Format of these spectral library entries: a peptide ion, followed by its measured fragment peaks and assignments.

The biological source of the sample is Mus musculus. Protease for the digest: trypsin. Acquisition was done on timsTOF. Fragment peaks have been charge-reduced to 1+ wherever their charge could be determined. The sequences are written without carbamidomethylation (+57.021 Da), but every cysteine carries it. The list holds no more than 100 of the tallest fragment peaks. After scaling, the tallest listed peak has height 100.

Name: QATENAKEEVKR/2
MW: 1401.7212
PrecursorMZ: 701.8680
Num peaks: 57
101.071 2 a1
102.056 2 E immonium
110.072 10
111.884 1
129.103 24
141.103 16
155.082 7
158.965 3
160.833 1
167.093 2
172.108 8 a2
173.093 3
175.119 32 y1
182.093 2 b2-H2O
183.077 2 b2-NH3
184.415 1
200.103 11 b2
200.928 1
213.099 3
226.120 2
231.098 3
239.117 1
262.535 1
284.124 3 b3-NH3
292.142 2
301.150 3 b3
310.151 18
395.156 3
402.283 2 y3
407.917 1
430.193 1 b4
487.274 3 y8++
531.324 4 y4
534.287 1
535.265 2
551.792 3 y9++
602.317 11 y10++
629.331 1 y11-NH3++
660.367 10 y5
684.846 11
692.864 39 precursor-H2O++
788.461 12 y6
820.082 2
859.500 12 y7
866.450 3
868.428 3
973.539 13 y8
1066.540 2
1093.530 11
1094.548 2
1102.589 8 y9
1116.562 3
1203.641 17 y10
1366.703 20
1385.706 100
1402.720 88 precursor
1416.689 2
P(correct): 99%